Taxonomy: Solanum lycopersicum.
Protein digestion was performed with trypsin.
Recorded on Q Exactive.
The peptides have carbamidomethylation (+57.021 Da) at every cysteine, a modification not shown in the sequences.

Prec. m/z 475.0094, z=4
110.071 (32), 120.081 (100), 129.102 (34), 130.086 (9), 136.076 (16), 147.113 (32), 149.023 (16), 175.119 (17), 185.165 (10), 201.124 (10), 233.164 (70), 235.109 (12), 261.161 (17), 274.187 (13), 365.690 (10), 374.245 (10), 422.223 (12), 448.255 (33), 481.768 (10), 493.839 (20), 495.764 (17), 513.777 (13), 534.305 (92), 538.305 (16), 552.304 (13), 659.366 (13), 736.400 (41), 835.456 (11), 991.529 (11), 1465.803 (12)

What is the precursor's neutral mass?
That works out to 1896.008 Da: (m/z − 1.00728) × 4.

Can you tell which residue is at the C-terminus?
Arginine (R)

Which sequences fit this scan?
LFILNHHDILM[Oxidation]PYVR 99%

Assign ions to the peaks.
120.081 → imm(F)
534.305 → y4
233.164 → a2
110.071 → imm(H)
261.161 → b2
495.764 → b8++
175.119 → y1
136.076 → imm(Y)
552.304 → b9++
274.187 → y2
374.245 → b3